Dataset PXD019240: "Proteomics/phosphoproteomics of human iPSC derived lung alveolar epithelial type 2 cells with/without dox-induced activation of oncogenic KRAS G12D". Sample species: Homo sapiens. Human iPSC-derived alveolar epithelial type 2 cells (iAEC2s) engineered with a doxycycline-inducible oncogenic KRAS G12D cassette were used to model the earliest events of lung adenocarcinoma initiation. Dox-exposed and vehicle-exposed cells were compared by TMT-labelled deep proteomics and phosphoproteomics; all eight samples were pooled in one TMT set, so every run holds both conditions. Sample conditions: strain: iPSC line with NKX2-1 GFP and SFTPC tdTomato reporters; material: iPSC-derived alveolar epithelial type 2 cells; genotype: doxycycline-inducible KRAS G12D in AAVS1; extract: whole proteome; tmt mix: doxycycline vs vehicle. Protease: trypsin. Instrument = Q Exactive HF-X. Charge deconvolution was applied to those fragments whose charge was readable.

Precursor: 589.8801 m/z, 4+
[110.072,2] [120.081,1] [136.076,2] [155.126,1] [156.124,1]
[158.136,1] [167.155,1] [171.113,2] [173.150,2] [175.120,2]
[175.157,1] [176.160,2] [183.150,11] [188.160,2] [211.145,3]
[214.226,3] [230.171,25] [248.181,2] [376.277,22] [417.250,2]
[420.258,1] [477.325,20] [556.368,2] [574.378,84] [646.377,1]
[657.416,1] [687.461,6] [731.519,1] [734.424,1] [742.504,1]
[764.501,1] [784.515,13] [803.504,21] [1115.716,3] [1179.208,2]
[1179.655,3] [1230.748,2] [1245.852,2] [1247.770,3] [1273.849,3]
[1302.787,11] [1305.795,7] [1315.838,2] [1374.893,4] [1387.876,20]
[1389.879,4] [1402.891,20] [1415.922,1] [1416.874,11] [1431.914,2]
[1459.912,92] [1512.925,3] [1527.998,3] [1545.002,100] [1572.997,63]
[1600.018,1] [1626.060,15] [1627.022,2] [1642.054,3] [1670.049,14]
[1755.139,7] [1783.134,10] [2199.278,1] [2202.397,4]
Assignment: (tmt)-TK(tmt)DIK(tmt)EGIPLPTK(tmt) (99%)
PTMs: a TMT 6/10/11-plex tag on the N-terminus, a TMT 6/10/11-plex tag on K2, a TMT 6/10/11-plex tag on K5 and a TMT 6/10/11-plex tag on K13 | Elemental formula: C97[13C]16H194N20[15N]4O28 | Calculated mass: 2355.4913 Da | Bonds covered: 9 of 12 | Species: Homo sapiens | Residues the ladder does not order: T1-D3, I4-K5
Fragment ions: 376.277 (y1), 477.325 (y2), 574.378 (y3), 687.461 (y4), 784.515 (y5), 803.504 (b3), 1273.849 (b5), 1402.891 (b6), 1459.912 (b7), 1572.997 (b8), 1670.049 (b9), 1783.134 (b10), 556.368 (y3-H2O), 1245.852 (a5), 1374.893 (a6), 1431.914 (a7), 1545.002 (a8), 1642.054 (a9), 1755.139 (a10), 171.113 (int. GI), 183.150 (int. IP-CO), 211.145 (int. IP), 657.416 (int. IK(tmt)EG), 230.171 (whole tag)